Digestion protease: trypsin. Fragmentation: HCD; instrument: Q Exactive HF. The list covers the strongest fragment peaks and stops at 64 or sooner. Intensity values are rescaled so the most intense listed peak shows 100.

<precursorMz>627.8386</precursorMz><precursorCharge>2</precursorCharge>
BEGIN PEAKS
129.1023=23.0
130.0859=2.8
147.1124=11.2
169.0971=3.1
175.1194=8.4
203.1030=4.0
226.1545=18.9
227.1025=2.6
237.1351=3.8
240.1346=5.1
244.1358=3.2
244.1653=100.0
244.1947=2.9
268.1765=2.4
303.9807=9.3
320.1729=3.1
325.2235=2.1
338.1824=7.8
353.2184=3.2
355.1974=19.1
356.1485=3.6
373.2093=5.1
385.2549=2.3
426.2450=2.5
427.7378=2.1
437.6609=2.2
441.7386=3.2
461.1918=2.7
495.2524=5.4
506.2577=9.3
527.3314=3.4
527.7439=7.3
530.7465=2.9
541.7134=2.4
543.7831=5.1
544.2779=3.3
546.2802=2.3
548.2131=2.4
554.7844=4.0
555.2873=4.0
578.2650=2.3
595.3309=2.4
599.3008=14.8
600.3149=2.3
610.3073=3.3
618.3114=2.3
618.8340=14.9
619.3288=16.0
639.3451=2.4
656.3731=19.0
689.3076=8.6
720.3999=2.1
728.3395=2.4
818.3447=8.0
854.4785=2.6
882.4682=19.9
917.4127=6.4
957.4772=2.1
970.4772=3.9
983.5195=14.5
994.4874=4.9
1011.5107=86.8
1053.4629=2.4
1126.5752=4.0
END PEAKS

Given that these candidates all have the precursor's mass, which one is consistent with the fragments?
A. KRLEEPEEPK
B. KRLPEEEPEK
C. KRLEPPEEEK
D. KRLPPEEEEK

A, sequence KRLEEPEEPK.

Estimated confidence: 0.99
Assignments: y1-H2O 129.1023, y1-NH3 130.0859, y1 147.1124, y2-H2O 226.1545, EP internal 227.1025, y2 244.1653, b2-NH3 268.1765, b5-NH3++ 320.1729, y3-H2O 355.1974, y3 373.2093, b7++ 441.7386, b8++ 506.2577, b4 527.3314, b9-NH3++ 546.2802, b9++ 554.7844, b9++ M+1 555.2873, y5 599.3008, precursor-H2O++ 618.8340, precursor-NH3++ 619.3288, b5-NH3 639.3451, b5 656.3731, y6 728.3395, a7 854.4785, b7 882.4682, y8 970.4772, a8 983.5195, b8-NH3 994.4874, b8 1011.5107, y9 1126.5752